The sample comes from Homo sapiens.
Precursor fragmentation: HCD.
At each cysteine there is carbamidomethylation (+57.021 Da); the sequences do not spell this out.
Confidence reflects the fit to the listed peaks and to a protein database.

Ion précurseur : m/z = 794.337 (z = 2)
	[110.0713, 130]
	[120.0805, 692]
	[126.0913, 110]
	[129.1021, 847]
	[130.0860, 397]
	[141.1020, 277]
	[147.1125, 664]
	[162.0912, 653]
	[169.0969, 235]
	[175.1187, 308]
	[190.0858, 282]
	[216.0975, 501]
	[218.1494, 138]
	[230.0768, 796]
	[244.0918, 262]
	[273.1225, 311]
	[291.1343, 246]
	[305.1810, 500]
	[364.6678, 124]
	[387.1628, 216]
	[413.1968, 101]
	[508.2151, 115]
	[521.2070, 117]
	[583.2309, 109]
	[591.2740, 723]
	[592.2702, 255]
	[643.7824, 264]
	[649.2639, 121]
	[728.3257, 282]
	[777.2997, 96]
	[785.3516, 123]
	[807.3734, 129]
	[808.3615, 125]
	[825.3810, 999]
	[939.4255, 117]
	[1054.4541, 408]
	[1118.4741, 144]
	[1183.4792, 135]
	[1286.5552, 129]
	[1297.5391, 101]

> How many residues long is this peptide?
Length: 14 residues.

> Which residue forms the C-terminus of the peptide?
The residue is lysine (K).

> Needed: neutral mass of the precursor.
1586.659 Da, where the mass equals 2 times (m/z − 1.00728).

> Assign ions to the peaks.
{"y1 +K": 147.1125, "y2 +A": 218.1494, "y3 +S": 305.1810, "y6 +GND": 591.2740, "y7 +H": 728.3257, "y7^2": 364.6678, "y8 +P": 825.3810, "y8^2": 413.1968, "y9 +N": 939.4255, "y10 +D": 1054.4541, "y11 +E": 1183.4792, "y12 +N": 1297.5391, "y12^2": 649.2639, "b1 +[Acetyl]-F": 190.0858, "b2 +T": 291.1343, "y1-H2O": 129.1021, "y1-NH3": 130.0860, "y8-H2O": 807.3734, "y8-NH3": 808.3615, "b2-H2O": 273.1225, "b3-H2O": 387.1628, "a1": 162.0912, "int. TN": 216.0975, "int. DN": 230.0768, "int. NE": 244.0918, "int. PHGND": 521.2070, "imm. H": 110.0713, "imm. F": 120.0805}

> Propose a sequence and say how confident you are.
[Acetyl]-FTNEDNPHGNDSAK
Confidence in the match: near certain

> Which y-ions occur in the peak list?
y1, y2, y3, y6, y7, y8, y9, y10, y11 and y12.